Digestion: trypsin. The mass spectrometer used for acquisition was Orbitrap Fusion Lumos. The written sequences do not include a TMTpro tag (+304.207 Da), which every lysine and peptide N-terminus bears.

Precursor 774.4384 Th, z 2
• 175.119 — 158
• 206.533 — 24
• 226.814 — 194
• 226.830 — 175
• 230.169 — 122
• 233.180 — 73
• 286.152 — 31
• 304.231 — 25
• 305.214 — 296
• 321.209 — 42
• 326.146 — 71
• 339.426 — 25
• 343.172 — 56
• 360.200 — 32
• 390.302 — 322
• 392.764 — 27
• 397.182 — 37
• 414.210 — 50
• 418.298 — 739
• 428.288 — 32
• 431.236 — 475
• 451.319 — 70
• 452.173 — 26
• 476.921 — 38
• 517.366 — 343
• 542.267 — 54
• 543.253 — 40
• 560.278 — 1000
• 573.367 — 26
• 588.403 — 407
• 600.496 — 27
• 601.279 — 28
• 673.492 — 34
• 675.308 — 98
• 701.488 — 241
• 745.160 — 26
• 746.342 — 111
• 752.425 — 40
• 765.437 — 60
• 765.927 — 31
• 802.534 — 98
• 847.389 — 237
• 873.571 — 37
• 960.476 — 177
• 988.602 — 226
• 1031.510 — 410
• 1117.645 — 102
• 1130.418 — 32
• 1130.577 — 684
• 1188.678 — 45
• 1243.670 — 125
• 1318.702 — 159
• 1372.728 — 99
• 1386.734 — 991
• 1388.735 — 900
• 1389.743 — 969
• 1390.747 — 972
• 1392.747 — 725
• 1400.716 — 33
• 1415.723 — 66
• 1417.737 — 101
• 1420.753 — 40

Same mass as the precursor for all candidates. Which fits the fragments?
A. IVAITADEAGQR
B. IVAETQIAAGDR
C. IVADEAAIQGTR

(A)

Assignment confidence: near certain, 99%
Fragment assignments: [(175.119, "y1"), (286.152, "y2-NH3"), (305.214, "whole tag"), (343.172, "y3-NH3"), (360.200, "y3"), (390.302, "a1"), (414.210, "y4-NH3"), (418.298, "b1"), (431.236, "y4"), (517.366, "b2"), (542.267, "y5-H2O"), (543.253, "y5-NH3"), (560.278, "y5"), (588.403, "b3"), (673.492, "a4"), (675.308, "y6"), (701.488, "b4"), (746.342, "y7"), (765.437, "precursor-H2O²⁺"), (765.927, "precursor-NH3²⁺"), (802.534, "b5"), (847.389, "y8"), (873.571, "b6"), (960.476, "y9"), (988.602, "b7"), (1031.510, "y10"), (1117.645, "b8"), (1130.577, "y11"), (1188.678, "b9")]